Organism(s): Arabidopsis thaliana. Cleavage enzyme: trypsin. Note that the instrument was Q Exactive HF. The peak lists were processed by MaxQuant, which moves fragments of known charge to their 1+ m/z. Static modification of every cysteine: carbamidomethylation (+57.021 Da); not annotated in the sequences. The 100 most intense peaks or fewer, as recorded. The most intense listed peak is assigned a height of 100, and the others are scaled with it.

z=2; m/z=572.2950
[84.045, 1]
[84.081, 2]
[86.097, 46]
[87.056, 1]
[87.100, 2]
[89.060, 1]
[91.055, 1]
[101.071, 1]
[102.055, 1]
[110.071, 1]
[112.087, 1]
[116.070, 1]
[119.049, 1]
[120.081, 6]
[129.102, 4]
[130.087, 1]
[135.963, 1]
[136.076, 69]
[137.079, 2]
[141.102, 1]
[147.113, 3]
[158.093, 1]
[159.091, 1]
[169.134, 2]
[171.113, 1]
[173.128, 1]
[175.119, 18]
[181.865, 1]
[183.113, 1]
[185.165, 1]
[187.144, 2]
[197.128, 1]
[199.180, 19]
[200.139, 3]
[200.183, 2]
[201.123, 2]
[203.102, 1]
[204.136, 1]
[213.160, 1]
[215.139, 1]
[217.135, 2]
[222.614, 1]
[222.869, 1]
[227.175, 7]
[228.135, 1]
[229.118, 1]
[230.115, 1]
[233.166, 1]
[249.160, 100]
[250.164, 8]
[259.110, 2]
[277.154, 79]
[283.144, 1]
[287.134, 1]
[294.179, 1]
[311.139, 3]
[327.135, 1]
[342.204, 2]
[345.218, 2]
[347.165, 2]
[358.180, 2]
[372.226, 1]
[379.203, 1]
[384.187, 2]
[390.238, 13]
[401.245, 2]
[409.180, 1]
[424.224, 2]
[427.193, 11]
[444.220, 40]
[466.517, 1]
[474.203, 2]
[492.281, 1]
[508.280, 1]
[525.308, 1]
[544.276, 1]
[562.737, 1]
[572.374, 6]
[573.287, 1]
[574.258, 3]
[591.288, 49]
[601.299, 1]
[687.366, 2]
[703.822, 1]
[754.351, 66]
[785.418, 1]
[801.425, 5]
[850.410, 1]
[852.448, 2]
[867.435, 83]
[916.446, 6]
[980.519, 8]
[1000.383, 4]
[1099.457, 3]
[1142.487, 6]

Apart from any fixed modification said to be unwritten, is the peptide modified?
The answer is no.

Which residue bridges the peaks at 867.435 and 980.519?
The interval measures 113.084 and matches leucine or isoleucine (L/I), residue mass 113.084.

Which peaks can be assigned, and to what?
86.097: immonium L/I, 87.100: immonium L/I iso1, 112.087: immonium R-NH3, 120.081: immonium F, 136.076: immonium Y, 137.079: immonium Y iso1, 158.093: y1-NH3, 175.119: y1, 199.180: int. LL-CO, 200.183: int. LL-CO iso1, 222.614: y4++, 227.175: int. LL, 249.160: a2, 250.164: a2 iso1, 277.154: b2, 283.144: int. YF-CO, 311.139: int. YF, 347.165: y3, 372.226: b3-H2O, 390.238: b3, 424.224: int. LYF, 427.193: y4-NH3, 444.220: y4, 574.258: y5-NH3, 591.288: y5, 754.351: y6, 850.410: y7-NH3, 867.435: y7, 980.519: y8

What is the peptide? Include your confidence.
YLLYFPGDR
How sure: secure, 99%

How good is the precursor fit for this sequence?
The m/z calculates to 572.2953, so the error is -0.5 ppm.